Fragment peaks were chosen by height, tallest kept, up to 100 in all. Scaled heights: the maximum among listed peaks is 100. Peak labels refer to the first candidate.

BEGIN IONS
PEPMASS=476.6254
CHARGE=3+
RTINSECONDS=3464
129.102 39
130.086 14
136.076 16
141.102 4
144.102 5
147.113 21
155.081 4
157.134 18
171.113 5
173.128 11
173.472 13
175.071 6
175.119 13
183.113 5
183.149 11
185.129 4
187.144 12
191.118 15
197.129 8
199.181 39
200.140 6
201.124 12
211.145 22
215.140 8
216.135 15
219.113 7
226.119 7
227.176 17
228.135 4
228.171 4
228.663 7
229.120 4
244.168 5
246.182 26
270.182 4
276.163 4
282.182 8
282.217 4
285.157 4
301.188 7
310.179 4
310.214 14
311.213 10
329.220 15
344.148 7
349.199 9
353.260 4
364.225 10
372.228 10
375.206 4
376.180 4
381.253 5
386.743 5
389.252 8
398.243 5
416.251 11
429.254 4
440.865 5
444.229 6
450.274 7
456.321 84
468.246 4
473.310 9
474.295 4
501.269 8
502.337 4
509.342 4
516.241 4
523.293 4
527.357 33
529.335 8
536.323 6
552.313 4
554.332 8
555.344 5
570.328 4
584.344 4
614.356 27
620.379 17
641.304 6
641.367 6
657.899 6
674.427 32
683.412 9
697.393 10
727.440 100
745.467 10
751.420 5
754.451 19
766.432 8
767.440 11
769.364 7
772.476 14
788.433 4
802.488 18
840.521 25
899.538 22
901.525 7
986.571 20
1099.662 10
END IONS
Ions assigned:
147.113: y1
246.182: y2
456.321: y4
228.663: y4^2
527.357: y5
674.427: y6
745.467: y7
802.488: y8
899.538: y9
450.274: y9^2
986.571: y10
1099.662: y11
657.899: y13^2
201.124: b2
329.220: b3
529.335: b5
683.412: b7
754.451: b8
901.525: b9
129.102: y1-18
130.086: y1-17
228.171: y2-18
183.113: b2-18
311.213: b3-18
173.128: a2
226.119: internal-PGA
282.182: internal-APL
310.214: internal-PLV
381.253: internal-APLV
416.251: internal-SKIS
429.254: internal-FAPL
444.229: internal-PGAFA
Assignment: ISKISPGAFAPLVK
Posterior probability: 0.99
Mods: none; Calculated mass: 1426.8548 Da; Backbone bonds with an ion: 12 of 13; Order not fixed by the main ion series: P11-L12

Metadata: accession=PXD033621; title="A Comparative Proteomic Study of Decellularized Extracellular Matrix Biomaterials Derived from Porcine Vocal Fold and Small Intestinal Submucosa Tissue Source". Sample origin: Sus scrofa. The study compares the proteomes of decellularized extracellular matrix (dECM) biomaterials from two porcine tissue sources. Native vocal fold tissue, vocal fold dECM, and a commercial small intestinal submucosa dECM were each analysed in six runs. Experimental condition: material: vocal fold; treatment: decellularized. Peptides were generated by digestion with trypsin. Measured on Orbitrap Fusion.